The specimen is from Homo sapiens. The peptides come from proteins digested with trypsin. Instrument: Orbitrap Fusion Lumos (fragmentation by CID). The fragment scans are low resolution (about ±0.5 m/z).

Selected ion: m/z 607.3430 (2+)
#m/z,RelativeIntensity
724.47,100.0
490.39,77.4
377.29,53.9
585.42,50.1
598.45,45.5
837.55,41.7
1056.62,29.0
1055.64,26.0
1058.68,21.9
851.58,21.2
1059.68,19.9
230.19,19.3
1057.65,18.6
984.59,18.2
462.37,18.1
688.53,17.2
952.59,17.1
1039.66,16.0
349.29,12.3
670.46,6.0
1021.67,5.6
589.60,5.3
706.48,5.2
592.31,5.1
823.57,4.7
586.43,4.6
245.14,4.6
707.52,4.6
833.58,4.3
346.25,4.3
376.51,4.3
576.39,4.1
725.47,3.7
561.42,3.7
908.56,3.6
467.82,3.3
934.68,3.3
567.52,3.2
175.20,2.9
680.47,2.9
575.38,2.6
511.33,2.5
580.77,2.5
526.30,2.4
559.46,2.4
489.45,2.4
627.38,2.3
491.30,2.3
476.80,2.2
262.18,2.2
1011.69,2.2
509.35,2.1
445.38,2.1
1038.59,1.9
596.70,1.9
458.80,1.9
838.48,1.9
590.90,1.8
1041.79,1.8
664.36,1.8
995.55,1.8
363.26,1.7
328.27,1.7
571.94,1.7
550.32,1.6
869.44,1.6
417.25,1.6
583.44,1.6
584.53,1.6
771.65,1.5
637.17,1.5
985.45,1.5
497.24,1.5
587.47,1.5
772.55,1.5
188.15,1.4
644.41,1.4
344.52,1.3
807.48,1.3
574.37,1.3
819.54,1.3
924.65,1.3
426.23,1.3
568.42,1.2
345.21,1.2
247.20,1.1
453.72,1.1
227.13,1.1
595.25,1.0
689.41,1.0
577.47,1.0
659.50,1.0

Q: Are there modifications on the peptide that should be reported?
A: Yes (a TMT 6/10/11-plex tag on the N-terminus).

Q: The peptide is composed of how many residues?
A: Residues: 8.

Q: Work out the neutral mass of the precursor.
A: Taking the proton mass 1.00728 off the m/z and then multiplying by 2 gives 1212.671 Da.

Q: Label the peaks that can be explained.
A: 175.20 -> y1 | 262.18 -> y2 | 526.30 -> y4 | 627.38 -> y5 | 724.47 -> y6 | 837.55 -> y7 | 377.29 -> b1 | 490.39 -> b2 | 688.53 -> b4 | 851.58 -> b5 | 952.59 -> b6 | 1039.66 -> b7 | 245.14 -> y2-NH3 | 346.25 -> y3-NH3 | 509.35 -> y4-NH3 | 706.48 -> y6-H2O | 670.46 -> b4-H2O | 833.58 -> b5-H2O | 934.68 -> b6-H2O | 1021.67 -> b7-H2O | 349.29 -> a1 | 462.37 -> a2 | 559.46 -> a3 | 823.57 -> a5 | 1011.69 -> a7 | 598.45 -> parent-H2O++ | 491.30 -> b2 iso1 | 689.41 -> b4 iso1 | 725.47 -> y6 iso1 | 838.48 -> y7 iso1

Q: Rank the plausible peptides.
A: {"(tmt)-FIPTYTSR": "99%"}

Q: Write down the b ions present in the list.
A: b1, b2, b4, b5, b6 and b7.

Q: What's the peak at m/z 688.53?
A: Ion: b4. m/z: 688.53. Corresponds to the first 4 residues (FIPT), charge 1+.